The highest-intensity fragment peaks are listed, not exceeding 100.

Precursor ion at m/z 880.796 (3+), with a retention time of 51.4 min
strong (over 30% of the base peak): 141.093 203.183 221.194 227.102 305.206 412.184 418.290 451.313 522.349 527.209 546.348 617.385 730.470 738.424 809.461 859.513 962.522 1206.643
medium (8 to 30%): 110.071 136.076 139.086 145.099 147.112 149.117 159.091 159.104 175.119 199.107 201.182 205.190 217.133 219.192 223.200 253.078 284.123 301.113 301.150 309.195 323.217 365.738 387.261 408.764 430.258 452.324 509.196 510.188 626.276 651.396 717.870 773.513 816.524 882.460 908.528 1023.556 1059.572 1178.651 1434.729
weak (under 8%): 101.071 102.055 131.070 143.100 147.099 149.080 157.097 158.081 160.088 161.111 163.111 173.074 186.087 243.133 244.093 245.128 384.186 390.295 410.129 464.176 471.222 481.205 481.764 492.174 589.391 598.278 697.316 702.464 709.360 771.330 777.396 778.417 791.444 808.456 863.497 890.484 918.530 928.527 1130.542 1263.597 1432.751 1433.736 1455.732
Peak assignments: 451.313 (y1+) | 522.349 (y2+) | 651.396 (y3+) | 738.424 (y4+) | 809.461 (y5+) | 908.528 (y6+) | 1023.556 (y7+) | 1434.729 (y11+) | 717.870 (y11++) | 418.290 (b1+) | 546.348 (b2+) | 617.385 (b3+) | 730.470 (b4+) | 859.513 (b5+) | 962.522 (b6+) | 1059.572 (b7+) | 1206.643 (b8+) | 1432.751 (b10+) | 791.444 (y5-H2O+) | 709.360 (y11-NH3++) | 390.295 (a1+) | 589.391 (a3+) | 1178.651 (a8+) | 186.087 (internal GQ) | 199.107 (internal PE-CO) | 217.133 (internal PF-CO) | 227.102 (internal PE) | 243.133 (internal IE) | 244.093 (internal QD) | 245.128 (internal PF) | 284.123 (internal PEG) | 301.113 (internal GQD) | 471.222 (internal PFPE) | 527.209 (internal PEGQD) | 626.276 (internal PEGQDV) | 101.071 (imm. Q) | 102.055 (imm. E)
Matches:
1. (itraq8)-LQAIECPFPEGQDVASEAK(itraq8): 99%
PTMs: an iTRAQ 8-plex tag on the N-terminus and an iTRAQ 8-plex tag on K19; Chemical formula: C102[13C]14H186N28[15N]2O37S; Theoretical neutral mass: 2639.3726 Da; Share of listed intensity explained: 60%; Cleavages seen: 16 of 18; Observed mass: 2639.366 Da; Order not shown by the fragments: P9-E10, G11-Q12

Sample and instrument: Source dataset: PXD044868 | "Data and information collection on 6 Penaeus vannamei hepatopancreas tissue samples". The analysed material came from Penaeus vannamei. Sample conditions: material: hepatopancreas; treatment: white spot syndrome virus infection; time: 12 h post infection. The proteins underwent trypsin digestion. MS instrument: Q Exactive HF.